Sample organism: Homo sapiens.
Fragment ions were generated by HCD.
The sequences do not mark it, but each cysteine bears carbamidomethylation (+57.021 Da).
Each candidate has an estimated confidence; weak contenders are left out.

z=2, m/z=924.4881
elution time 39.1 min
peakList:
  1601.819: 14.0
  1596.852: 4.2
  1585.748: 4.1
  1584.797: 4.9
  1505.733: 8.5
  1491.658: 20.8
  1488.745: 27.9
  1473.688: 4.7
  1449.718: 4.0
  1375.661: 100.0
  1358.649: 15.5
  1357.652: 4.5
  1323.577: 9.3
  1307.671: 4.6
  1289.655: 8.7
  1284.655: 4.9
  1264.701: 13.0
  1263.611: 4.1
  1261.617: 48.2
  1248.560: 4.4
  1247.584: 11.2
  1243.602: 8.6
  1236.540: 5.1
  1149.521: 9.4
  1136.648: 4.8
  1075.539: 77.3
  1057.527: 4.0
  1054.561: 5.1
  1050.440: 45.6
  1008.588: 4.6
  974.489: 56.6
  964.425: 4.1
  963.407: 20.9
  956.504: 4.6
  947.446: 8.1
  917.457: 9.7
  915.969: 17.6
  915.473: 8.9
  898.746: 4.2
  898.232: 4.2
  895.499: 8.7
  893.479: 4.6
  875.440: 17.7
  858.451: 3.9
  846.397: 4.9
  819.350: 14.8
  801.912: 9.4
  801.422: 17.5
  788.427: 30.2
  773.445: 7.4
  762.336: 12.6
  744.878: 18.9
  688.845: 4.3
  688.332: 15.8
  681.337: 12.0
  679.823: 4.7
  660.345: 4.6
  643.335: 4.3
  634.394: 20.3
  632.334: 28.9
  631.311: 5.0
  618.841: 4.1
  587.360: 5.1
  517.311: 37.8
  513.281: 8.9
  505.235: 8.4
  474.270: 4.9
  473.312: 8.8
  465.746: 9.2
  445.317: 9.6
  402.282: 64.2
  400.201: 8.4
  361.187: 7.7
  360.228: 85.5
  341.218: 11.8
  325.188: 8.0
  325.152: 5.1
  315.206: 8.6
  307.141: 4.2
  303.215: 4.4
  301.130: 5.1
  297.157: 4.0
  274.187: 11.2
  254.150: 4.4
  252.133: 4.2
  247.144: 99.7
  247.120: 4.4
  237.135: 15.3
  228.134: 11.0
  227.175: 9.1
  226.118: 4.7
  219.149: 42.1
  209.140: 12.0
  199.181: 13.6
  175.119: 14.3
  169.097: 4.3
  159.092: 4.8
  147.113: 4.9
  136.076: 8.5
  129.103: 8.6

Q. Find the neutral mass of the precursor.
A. Neutral mass: 1846.962 Da; formula: (m/z − 1.00728) × 2.

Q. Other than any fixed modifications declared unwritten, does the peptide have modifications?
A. Yes, this peptide carries deamidation on N12.

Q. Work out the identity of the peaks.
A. y1-H2O+ = 129.103; y1+ = 147.113; Imm-W = 159.092; int LI-CO = 199.181; a2+ = 219.149; int LI = 227.175; int IN = 228.134; b2+ = 247.144; int NW = 301.130; y2+ = 303.215; int LIN = 341.218; b3+ = 360.228; y3+ = 402.282; a4+ = 445.317; b4+ = 473.312; y4+ = 517.311; b5+ = 587.360; y11++ = 631.311; y5+ = 632.334; y12-NH3++ = 679.823; y12++ = 688.332; y13++ = 744.878; y7+ = 788.427; y14++ = 801.422; precursor-H2O++ = 915.473; precursor-NH3++ = 915.969; y9+ = 974.489; y10-H2O+ = 1057.527; y10+ = 1075.539; y11-H2O+ = 1243.602; y11+ = 1261.617; y12-H2O+ = 1357.652; y12-NH3+ = 1358.649; y12+ = 1375.661; y13+ = 1488.745; y14-NH3+ = 1584.797; y14+ = 1601.819

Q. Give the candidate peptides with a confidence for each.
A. FVLINWTGEGVN(+0.98)DVRK
Estimated confidence: 99%

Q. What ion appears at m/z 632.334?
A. m/z 632.334 is due to y5+, that is, the last 5 residues (NDVRK), charge 1+.

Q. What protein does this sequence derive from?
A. Drebrin-like protein (DBNL, Q9UJU6), residues 79 to 94.

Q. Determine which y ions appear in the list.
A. y1, y2, y3, y4, y5, y7, y9, y10, y11, y12, y13 and y14.